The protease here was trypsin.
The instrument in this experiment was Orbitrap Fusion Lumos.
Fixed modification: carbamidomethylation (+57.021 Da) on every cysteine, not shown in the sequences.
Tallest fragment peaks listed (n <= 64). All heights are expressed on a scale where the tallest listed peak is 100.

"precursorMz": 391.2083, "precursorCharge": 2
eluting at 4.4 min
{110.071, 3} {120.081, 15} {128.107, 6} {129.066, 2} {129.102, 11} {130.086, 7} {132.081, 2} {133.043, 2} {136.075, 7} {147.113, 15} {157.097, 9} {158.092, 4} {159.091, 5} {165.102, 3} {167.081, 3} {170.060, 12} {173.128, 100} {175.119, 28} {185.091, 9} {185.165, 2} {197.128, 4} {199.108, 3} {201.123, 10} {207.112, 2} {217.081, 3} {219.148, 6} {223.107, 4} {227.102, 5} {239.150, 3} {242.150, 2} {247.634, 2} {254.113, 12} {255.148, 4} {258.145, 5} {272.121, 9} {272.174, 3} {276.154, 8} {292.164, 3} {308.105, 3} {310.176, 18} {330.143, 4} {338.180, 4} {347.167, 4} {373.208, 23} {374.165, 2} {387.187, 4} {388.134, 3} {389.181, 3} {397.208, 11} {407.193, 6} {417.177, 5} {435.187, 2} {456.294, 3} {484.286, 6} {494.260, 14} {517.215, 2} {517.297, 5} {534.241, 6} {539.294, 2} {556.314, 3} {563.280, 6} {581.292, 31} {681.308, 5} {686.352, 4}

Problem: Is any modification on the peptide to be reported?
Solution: No, none to report.

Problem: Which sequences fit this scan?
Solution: SISPSYK (good, 95%)

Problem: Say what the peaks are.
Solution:
mz,ion
147.11,y(1)
310.18,y(2)
397.21,y(3)
494.26,y(4)
247.63,y(4)(2+)
581.29,y(5)
201.12,b(2)
129.10,y(1)-H2O
130.09,y(1)-NH3
292.16,y(2)-H2O
563.28,y(5)-H2O
173.13,a(2)
157.10,int. SP-CO
167.08,int. SP-H2O
185.09,int. SP
254.11,int. SPS-H2O
272.12,int. SPS
435.19,int. SPSY
136.08,immonium Y

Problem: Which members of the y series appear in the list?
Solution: y1, y2, y3, y4 and y5.

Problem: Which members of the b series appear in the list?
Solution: b2.

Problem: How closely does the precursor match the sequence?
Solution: Using the theoretical m/z of 391.2082, one obtains an error of +0.4 ppm.

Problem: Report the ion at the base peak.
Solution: For m/z 173.128, the assignment is a(2): the first 2 residues (SI), charge 1+, minus CO.